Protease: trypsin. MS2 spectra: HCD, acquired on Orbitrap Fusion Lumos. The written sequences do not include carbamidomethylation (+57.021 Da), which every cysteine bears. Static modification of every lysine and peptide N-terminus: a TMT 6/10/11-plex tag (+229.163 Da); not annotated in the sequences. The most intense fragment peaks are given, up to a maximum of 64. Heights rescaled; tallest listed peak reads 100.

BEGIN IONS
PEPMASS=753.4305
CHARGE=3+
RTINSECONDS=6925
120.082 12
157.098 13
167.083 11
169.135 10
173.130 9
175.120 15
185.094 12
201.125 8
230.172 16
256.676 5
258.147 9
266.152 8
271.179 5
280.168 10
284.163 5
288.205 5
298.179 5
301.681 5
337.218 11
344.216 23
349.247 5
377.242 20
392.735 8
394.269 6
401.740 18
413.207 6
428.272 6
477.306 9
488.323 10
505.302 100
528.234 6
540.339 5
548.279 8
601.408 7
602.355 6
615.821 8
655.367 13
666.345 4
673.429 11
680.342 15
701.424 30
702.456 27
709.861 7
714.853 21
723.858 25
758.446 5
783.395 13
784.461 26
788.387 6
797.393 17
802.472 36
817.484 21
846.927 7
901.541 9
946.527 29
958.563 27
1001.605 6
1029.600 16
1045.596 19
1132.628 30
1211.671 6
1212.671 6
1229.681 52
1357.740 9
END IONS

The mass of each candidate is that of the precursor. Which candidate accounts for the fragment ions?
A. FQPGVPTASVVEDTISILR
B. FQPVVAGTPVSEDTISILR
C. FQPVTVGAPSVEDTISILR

It is C, FQPVTVGAPSVEDTISILR.

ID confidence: confident
Interpreted peaks:
175.120  y1+
288.205  y2+
488.323  y4+
601.408  y5+
702.456  y6+
817.484  y7+
946.527  y8+
1045.596  y9+
1132.628  y10+
1229.681  y11+
1357.740  y13+
377.242  b1+
505.302  b2+
602.355  b3+
701.424  b4+
802.472  b5+
901.541  b6+
958.563  b7+
1029.600  b8+
271.179  y2-NH3+
1211.671  y11-H2O+
784.461  b5-H2O+
349.247  a1+
477.306  a2+
673.429  a4+
1001.605  a8+
157.098  internal-VG
167.083  internal-PS-H2O
173.130  internal-VT-CO
185.094  internal-PS
201.125  internal-VT
258.147  internal-TVG
266.152  internal-PSV-H2O
280.168  internal-PVT-H2O
284.163  internal-PSV
298.179  internal-PVT
413.207  internal-PSVE
528.234  internal-PSVED
120.082  immonium F
230.172  intact tag
1212.671  y11-H2O+ M+1